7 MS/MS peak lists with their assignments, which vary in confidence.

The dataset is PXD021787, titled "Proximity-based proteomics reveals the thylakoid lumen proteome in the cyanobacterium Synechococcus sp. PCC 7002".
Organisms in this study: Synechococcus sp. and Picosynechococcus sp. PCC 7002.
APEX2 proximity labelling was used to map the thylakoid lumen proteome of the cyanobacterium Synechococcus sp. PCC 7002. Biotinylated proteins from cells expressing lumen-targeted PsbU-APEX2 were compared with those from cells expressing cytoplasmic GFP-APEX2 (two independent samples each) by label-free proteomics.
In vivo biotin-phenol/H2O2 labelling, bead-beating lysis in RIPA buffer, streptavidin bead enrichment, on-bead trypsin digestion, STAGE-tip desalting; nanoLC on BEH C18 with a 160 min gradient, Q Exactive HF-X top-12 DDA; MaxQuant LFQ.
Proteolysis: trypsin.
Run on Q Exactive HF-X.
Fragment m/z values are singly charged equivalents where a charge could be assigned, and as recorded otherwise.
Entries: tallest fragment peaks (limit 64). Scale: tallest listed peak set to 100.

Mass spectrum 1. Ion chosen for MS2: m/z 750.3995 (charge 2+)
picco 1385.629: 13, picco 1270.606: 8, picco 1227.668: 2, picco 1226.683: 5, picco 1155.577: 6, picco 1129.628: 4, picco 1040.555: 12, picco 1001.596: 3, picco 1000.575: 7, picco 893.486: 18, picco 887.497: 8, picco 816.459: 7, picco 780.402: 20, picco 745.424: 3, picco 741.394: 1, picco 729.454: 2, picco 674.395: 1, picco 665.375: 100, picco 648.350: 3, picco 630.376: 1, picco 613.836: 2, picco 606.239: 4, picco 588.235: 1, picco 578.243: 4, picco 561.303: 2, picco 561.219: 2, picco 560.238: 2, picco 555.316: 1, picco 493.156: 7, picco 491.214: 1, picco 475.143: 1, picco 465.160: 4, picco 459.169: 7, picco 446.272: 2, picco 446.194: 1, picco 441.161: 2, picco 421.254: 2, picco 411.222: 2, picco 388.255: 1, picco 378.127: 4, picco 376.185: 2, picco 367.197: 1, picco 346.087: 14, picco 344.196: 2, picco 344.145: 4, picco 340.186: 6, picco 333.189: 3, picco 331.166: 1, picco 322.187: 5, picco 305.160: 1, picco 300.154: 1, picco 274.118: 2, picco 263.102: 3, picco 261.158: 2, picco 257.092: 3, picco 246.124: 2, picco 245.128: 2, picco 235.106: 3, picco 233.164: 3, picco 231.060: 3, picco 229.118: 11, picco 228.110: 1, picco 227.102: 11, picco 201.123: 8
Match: WSPELAAALDLWK
Reliability: very likely
Mods: none; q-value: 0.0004
What each peak is:
ion	m/z
y2	333.189
y3	446.272
y4	561.303
y5	674.395
y6	745.424
y7	816.459
y8	887.497
y9	1000.575
y10	1129.628
y11	1226.683
y11 2+	613.836
b2	274.118
y12-H2O 2+	648.350
a2	246.124
prec-H2O 2+	741.394

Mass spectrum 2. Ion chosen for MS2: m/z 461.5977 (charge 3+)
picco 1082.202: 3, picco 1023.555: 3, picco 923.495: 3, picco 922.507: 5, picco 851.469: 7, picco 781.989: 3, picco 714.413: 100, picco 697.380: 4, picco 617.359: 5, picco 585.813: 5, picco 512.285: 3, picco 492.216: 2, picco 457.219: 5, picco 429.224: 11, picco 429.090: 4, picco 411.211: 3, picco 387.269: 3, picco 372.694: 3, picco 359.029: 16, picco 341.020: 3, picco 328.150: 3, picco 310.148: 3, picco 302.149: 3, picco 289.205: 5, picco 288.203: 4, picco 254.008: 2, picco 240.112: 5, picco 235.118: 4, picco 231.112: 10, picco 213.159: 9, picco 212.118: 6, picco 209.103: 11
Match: LVFTAHPTEIVR
Reliability: near certain
Mods: none; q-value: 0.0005
What each peak is:
ion	m/z
y3	387.269
y5	617.359
y6	714.413
y7	851.469
y8	922.507
y9	1023.555
y9 2+	512.285
y10 2+	585.813
b2	213.159
y6-NH3	697.380
int. AH	209.103
int. HP	235.118
int. TAH	310.148
int. PTE	328.150
int. FTAH	457.219

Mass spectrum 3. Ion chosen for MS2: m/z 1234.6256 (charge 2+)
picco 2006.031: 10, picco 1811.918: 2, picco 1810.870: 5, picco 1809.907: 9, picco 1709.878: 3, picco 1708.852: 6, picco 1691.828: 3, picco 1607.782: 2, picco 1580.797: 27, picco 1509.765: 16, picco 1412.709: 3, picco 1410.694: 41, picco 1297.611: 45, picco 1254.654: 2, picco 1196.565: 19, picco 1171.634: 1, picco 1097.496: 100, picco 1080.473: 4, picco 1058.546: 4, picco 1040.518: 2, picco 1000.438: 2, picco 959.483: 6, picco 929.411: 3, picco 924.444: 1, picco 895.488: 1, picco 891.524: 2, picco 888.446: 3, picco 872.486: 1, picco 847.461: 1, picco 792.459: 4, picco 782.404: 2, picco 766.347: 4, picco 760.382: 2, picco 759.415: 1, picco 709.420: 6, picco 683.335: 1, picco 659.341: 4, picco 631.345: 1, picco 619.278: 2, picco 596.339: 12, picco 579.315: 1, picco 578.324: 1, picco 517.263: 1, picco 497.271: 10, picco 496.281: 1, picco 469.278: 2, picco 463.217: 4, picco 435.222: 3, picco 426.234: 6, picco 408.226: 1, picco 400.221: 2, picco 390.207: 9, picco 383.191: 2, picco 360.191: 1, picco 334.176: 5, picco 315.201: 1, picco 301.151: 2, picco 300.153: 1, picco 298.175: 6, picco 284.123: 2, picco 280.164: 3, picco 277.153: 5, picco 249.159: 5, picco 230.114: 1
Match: YLGEPVTQAVITVPAYFNDSQR
Reliability: near certain
Mods: none; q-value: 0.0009
What each peak is:
ion	m/z
y3	390.207
y5	619.278
y6	766.347
y7	929.411
y8	1000.438
y9	1097.496
y10	1196.565
y11	1297.611
y12	1410.694
y13	1509.765
y14	1580.797
y15	1708.852
y16	1809.907
y18	2006.031
b2	277.153
b3	334.176
b4	463.217
b6	659.341
b7	760.382
b8	888.446
b9	959.483
b10	1058.546
b11	1171.634
y9-NH3	1080.473
y15-NH3	1691.828
b12-H2O	1254.654
a2	249.159
a4	435.222
a6	631.345
int. TQ	230.114
int. PVT-H2O	280.164
int. GEP	284.123
int. PVT	298.175
int. LGE	300.153
int. TQA	301.151
int. GEPV	383.191
int. VTQA	400.221
int. PVTQ	426.234
int. PVTQA	497.271
int. PVTQAV	596.339

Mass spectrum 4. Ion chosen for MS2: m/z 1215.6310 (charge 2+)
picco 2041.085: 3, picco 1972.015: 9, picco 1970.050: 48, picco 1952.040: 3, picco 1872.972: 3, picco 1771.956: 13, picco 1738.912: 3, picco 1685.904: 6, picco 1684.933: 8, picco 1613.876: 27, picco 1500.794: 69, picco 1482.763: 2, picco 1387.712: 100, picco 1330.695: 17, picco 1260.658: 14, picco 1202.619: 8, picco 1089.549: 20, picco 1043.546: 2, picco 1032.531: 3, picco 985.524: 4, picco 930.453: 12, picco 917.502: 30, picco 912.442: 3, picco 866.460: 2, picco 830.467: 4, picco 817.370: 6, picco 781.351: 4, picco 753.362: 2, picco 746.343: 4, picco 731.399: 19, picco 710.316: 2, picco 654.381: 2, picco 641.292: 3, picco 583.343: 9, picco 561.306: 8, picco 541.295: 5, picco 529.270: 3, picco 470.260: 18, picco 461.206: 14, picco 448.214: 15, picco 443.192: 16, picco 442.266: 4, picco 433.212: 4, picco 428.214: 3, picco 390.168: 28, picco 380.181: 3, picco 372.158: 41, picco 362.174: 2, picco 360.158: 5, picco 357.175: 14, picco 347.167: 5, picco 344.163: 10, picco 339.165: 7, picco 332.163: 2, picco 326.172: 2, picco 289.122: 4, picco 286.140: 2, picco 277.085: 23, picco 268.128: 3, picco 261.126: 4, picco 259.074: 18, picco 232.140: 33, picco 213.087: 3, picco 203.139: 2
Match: MLDK[Acetyl]SEAIIEAIDAREILDSR
Reliability: likely
Other candidates: [Acetyl]-MLDKSEAIIEAIDAREILDSR - long shot
Too few site-determining ions to place the modification firmly.
What each peak is (first sequence):
ion	m/z
y12	1387.712
y13	1500.794
y14	1613.876
y15	1684.933
b3	360.158
b6	746.343
b7	817.370
b8	930.453
b9	1043.546
y13-H2O	1482.763
b8-H2O	912.442
a3	332.163

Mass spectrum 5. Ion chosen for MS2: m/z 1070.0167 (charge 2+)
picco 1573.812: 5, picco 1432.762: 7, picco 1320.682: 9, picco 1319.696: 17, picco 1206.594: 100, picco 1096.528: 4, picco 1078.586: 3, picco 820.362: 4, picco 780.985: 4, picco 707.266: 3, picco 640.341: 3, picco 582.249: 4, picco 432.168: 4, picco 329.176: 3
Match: TSDQAGM[Oxidation]IIPVEISVYEDR
Reliability: very likely
Mods: oxidation on M7; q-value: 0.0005
What each peak is:
ion	m/z
y4	582.249
y10	1206.594
y11	1319.696
y12	1432.762
b4	432.168
b7	707.266
b8	820.362

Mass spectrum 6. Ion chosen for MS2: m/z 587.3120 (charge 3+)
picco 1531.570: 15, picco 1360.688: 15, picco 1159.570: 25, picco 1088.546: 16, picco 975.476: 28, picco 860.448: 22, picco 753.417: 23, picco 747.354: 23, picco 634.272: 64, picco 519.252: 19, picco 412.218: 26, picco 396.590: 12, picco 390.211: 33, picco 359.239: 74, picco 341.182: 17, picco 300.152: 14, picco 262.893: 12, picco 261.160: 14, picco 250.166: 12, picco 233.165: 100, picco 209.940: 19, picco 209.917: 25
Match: FLPDKAIDLVDESAAR
Reliability: very likely
Mods: none; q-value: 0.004
What each peak is:
ion	m/z
y7	747.354
y8	860.448
y9	975.476
y10	1088.546
b2	261.160
a2	233.165
int. PDK	341.182
int. PDKA	412.218

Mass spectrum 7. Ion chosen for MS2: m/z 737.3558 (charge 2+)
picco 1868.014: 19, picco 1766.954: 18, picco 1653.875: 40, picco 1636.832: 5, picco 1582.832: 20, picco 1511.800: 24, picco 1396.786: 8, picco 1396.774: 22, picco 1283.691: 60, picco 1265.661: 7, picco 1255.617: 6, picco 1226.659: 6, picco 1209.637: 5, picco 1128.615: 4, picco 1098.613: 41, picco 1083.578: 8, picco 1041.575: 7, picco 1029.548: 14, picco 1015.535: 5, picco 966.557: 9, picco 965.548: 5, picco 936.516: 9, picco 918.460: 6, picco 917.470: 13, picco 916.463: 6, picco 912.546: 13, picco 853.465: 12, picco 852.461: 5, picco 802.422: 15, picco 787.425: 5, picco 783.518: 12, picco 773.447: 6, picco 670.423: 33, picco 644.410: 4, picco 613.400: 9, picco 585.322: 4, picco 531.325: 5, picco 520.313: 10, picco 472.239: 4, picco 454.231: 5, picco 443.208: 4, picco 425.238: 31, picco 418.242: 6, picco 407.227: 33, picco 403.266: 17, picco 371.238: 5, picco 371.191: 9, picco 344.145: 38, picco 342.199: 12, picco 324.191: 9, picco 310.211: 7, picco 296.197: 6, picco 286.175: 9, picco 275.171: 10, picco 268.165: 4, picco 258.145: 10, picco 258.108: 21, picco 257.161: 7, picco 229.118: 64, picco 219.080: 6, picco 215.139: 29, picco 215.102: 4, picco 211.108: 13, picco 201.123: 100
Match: M[Oxidation]AGDFYEILGVSR
Reliability: very likely
Mods: oxidation on M1; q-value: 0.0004
What each peak is:
ion	m/z
y4	418.242
y5	531.325
y6	644.410
y7	773.447
y8	936.516
y9	1083.578
y11	1255.617
b2	219.080